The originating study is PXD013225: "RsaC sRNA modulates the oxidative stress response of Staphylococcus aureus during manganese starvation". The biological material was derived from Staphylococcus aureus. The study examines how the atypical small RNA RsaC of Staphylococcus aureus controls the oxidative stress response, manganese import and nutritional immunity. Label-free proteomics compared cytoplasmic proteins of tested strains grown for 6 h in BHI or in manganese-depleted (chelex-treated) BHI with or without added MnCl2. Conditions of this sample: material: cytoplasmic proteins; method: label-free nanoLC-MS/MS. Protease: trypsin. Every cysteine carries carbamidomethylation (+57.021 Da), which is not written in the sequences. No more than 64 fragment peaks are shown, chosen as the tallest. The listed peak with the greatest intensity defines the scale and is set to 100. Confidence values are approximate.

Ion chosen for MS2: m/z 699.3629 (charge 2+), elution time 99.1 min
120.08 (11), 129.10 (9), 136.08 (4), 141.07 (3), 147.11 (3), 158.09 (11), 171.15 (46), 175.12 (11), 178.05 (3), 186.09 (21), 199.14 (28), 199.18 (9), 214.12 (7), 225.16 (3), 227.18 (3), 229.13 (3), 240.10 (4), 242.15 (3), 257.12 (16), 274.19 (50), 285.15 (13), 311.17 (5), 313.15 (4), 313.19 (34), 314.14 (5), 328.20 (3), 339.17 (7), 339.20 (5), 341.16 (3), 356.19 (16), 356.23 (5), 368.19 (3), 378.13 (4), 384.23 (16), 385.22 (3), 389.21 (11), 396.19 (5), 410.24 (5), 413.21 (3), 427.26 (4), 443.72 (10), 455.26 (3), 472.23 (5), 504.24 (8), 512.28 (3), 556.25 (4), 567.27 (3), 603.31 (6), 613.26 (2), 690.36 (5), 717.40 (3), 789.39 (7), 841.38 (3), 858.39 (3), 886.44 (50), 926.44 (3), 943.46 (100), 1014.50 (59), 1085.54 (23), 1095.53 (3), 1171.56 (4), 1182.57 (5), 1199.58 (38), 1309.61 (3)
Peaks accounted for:
y1 +R: 175.12
y2 +V: 274.19
y3 +D: 389.21
y4 +D: 504.24
y5 +V: 603.31
y6 +W: 789.39
y7 +P: 886.44
y7++: 443.72
y8 +G: 943.46
y8++: 472.23
y9 +A: 1014.50
y10 +A: 1085.54
y11 +N: 1199.58
b2 +VV: 199.14
b3 +N: 313.19
b4 +A: 384.23
b5 +A: 455.26
b6 +G: 512.28
y1-NH3: 158.09
y8-NH3: 926.44
a2: 171.15
a4: 356.23
prec-H2O++: 690.36
internal NA: 186.09
internal VN: 214.12
internal NAA: 257.12
internal VNA: 285.15
internal GPW: 341.16
internal VNAA: 356.19
internal PWVDD: 613.26
Best candidate: VVNAAGPWVDDVR
Match probability: 99%
Modified residues: none
Molecular formula: C62H96N18O19
Precursor mass error: +1.0 ppm
Explained intensity: 81%
Backbone bonds with an ion: 11 of 12
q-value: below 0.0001
From protein: Aerobic glycerol-3-phosphate dehydrogenase (glpD, Q99UH2)
Taxon: Staphylococcus aureus
Observed mass: 1396.711 Da
Residues whose order the peaks leave open: none